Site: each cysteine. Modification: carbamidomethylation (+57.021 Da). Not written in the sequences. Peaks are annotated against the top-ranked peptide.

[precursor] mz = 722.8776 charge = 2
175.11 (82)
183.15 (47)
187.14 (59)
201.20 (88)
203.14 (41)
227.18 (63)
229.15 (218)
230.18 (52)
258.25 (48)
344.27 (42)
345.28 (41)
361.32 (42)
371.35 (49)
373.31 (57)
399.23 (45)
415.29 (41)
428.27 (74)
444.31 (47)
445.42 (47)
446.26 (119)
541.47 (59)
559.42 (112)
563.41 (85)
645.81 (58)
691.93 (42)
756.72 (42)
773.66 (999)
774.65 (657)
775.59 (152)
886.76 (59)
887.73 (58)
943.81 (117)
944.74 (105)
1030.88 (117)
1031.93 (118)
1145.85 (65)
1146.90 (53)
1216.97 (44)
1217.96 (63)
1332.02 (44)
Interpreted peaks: 175.11 y1; 201.20 a2; 229.15 b2; 344.27 y2-NH3; 361.32 y2; 415.29 b4; 541.47 b6-H2O; 559.42 b6; 563.41 y4; 756.72 y6-NH3; 773.66 y6; 886.76 y7; 943.81 y8; 1030.88 y9; 1145.85 y10; 1146.90 y10 M+1; 1216.97 y11; 1332.02 y12
Candidate sequences:
1) IDAN(deam)SGIPITTWR	high
PTMs: deamidation on N4
Elemental formula: C64H101N17O21
Calculated monoisotopic mass: 1443.7358 Da
Mass error: +3.4 ppm
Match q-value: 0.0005
Measured neutral mass: 1443.741 Da

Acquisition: Organism: Sus scrofa domesticus. Sample conditions: strain: Yorkshire; material: seminal plasma extracellular vesicles; extract: ultracentrifugation-isolated vesicles, urea lysis, FASP trypsin digest. Protease for the digest: trypsin. Fragmentation was carried out by HCD, with Orbitrap Fusion as the instrument. Fragment m/z values are accurate only to about 0.5.